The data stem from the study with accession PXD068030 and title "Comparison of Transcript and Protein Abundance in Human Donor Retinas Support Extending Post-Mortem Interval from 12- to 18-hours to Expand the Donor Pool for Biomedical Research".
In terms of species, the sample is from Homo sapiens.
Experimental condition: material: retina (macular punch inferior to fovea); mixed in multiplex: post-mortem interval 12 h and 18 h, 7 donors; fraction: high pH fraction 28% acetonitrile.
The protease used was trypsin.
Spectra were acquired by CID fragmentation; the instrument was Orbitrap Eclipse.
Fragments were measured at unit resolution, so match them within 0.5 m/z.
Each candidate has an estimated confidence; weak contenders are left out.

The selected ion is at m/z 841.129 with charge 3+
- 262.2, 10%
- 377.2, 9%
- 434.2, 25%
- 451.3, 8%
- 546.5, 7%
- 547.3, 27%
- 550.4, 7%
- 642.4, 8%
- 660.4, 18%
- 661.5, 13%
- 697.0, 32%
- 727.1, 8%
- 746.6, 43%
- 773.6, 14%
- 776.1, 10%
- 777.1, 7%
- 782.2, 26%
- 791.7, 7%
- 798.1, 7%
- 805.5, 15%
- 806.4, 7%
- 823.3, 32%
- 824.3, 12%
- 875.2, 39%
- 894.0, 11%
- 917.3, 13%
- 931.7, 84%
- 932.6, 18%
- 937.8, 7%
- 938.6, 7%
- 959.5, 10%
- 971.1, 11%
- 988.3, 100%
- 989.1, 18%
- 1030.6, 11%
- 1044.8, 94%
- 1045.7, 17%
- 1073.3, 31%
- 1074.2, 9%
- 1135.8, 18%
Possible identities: {"(tmtpro)-VLSTSTDLEAAVADALLLGDSR": "strong"}
Modifications: a TMTpro tag on the N-terminus | Chemical formula: C102[13C]7H186N26[15N]2O39 | Calculated monoisotopic mass: 2520.3608 Da | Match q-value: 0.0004 | Neutral mass: 2520.365 Da | Residues the ladder does not order: V1-A11, D14-A15, S21-R22
Peak labels:
  262.2 y2
  377.2 y3
  434.2 y4
  547.3 y5
  642.4 y6-H2O
  660.4 y6
  697.0 b11(2+)
  746.6 b12(2+)
  782.2 b13(2+)
  875.2 b15(2+)
  931.7 b16(2+)
  959.5 y9 or y19(2+)
  988.3 b17(2+)
  1030.6 y10
  1044.8 b18(2+)
  1073.3 b19(2+)